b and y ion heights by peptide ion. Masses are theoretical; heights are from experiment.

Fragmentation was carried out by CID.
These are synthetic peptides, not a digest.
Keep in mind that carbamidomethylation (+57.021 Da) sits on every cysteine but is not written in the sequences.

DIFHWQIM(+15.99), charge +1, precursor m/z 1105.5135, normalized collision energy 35
513.246=16 b4
593.275=8 y4
699.325=39 b5
730.334=13 y5
827.383=70 b6
877.403=12 y6
940.468=100 b7
990.487=6 y7

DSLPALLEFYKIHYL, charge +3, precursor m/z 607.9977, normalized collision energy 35
203.066=1 b2
316.150=4 b3
556.792=1 y8 2+
669.876=3 y10 2+
705.395=3 y11 2+
753.921=100 y12 2+
810.463=24 y13 2+

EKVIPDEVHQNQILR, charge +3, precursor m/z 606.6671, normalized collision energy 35
258.145=2 b2
322.198=1 y5 2+
357.213=4 b3
454.757=5 y7 2+
455.748=2 b8 2+
470.297=4 b4
504.291=16 y8 2+
568.812=4 y9 2+
588.306=1 b10 2+
626.326=1 y10 2+
643.389=3 y5
674.852=100 y11 2+
682.377=1 b6
731.394=37 y12 2+
771.447=5 y6
780.928=51 y13 2+
811.420=2 b7
908.506=3 y7